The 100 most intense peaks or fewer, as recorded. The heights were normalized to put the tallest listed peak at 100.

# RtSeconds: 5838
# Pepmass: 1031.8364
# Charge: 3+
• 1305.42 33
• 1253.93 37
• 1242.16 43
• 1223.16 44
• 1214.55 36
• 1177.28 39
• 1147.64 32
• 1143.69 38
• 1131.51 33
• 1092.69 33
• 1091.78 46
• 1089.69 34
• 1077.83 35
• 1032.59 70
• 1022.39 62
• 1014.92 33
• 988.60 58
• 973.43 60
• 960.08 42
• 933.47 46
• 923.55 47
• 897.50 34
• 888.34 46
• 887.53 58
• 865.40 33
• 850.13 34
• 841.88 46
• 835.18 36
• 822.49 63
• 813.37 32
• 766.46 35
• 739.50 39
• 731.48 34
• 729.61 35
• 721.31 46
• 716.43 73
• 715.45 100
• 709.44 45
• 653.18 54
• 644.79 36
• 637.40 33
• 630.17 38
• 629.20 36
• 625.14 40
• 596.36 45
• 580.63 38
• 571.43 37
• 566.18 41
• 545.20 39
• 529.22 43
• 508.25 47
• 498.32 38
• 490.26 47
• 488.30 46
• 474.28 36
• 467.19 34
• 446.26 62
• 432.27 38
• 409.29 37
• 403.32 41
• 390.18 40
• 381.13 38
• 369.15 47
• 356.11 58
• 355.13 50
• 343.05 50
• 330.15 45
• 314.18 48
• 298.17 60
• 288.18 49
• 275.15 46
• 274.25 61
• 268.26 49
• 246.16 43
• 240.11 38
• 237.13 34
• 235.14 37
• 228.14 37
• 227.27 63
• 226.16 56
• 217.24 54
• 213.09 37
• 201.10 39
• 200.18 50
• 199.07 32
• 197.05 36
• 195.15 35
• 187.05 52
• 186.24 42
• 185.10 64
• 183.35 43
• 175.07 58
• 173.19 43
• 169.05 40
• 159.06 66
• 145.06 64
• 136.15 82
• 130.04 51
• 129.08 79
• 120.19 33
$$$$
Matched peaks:
| m/z | ion |
|---|---|
| 175.07 | y1 +R |
| 288.18 | y2 +L |
| 446.26 | y4 +TG |
| 715.45 | y7 +GIV |
| 887.53 | y9 +GD |
| 988.60 | y10 +T |
| 1089.69 | y11 +T |
| 739.50 | y15++ |
| 145.06 | b2 +SG |
| 508.25 | b5 +EFS |
| 637.40 | b13++ |
| 246.16 | a3 |
| 120.19 | imm. F |
Sequence: SGEFSLGGEQSGHIVMPSFGTTGDGIVTGLR, 99%
Molecular formula: C133H209N37O46S
Theoretical neutral mass: 3092.4873 Da
Explained intensity: 15%
Bonds covered: 11 of 30
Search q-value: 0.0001
Source protein: Phosphoglucosamine mutase (glmM, A0QSQ1)
Taxon: Mycolicibacterium smegmatis

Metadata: This sample is of Mycolicibacterium smegmatis origin. Cells grown in 7H9 to OD600 0.8, lysed by lysozyme, bead-beating and sonication; proteins run briefly on SDS-PAGE, in-gel trypsin digestion; nanoLC on Orbitrap Fusion, HCD, label-free. Protein digestion was performed with trypsin. The instrument used was Orbitrap Fusion. Fragment m/z values are accurate only to about 0.5.